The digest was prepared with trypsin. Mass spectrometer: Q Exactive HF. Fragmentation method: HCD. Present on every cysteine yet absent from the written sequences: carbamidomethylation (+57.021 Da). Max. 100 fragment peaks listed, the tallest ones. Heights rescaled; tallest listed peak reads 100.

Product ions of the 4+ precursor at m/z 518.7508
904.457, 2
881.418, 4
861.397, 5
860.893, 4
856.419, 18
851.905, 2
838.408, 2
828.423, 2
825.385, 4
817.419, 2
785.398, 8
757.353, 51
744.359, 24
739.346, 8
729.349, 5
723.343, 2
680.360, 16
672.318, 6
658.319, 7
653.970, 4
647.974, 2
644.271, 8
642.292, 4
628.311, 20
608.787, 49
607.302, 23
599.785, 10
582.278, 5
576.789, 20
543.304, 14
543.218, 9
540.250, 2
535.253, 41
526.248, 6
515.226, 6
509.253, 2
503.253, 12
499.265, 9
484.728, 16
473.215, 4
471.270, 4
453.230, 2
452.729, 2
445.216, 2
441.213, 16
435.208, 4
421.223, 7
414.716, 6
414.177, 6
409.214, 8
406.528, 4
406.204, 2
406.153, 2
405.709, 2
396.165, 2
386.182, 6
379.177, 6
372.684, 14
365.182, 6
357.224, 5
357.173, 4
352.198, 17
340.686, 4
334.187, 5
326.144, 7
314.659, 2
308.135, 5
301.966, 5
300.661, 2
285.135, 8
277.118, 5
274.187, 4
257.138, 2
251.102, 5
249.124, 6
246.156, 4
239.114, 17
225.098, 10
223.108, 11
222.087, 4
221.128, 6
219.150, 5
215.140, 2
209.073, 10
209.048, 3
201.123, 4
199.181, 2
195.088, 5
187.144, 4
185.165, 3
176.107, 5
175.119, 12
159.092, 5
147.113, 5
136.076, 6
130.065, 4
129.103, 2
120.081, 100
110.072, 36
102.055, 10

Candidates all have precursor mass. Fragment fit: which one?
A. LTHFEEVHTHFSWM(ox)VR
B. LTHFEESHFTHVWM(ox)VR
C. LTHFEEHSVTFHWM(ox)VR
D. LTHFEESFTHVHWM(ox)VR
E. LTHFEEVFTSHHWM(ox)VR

E

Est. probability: 99%
Fragment annotation:
y1: 175.119
y2: 274.187
y3: 421.223
y4: 607.302
y5: 744.359
y5²⁺: 372.684
y6: 881.418
y6²⁺: 441.213
y7²⁺: 484.728
y8²⁺: 535.253
y8³⁺: 357.173
y9²⁺: 608.787
y10²⁺: 658.319
y13²⁺: 860.893
b2: 215.140
b3: 352.198
b4: 499.265
b5: 628.311
b5²⁺: 314.659
b6: 757.353
b6²⁺: 379.177
b7: 856.419
y3-CH4SO: 357.224
y4-CH4SO: 543.304
y5-CH4SO: 680.360
y5-CH4SO²⁺: 340.686
y6-CH4SO: 817.419
y6-CH4SO²⁺: 409.214
y7-CH4SO: 904.457
y7-CH4SO²⁺: 452.729
y8-CH4SO²⁺: 503.253
y8-H2O²⁺: 526.248
y9-CH4SO²⁺: 576.789
y9-H2O²⁺: 599.785
b3-H2O: 334.187
b6-H2O: 739.346
b7-H2O: 838.408
a2: 187.144
a4: 471.270
a7: 828.423
internal FT-CO: 221.128
internal SH: 225.098
internal TH: 239.114
internal FT: 249.124
internal HF-CO: 257.138
internal FE: 277.118
internal HF: 285.135
internal TSH-H2O: 308.135
internal TSH: 326.144
internal THF: 386.182
internal HFE-H2O: 396.165
internal HFE: 414.177
internal FTSH: 473.215
internal THFE: 515.226
internal HFEE: 543.218
immonium E: 102.055
immonium H: 110.072
immonium F: 120.081
immonium W: 159.092
y7-CH4SO²⁺+i: 453.230
y13²⁺+i: 861.397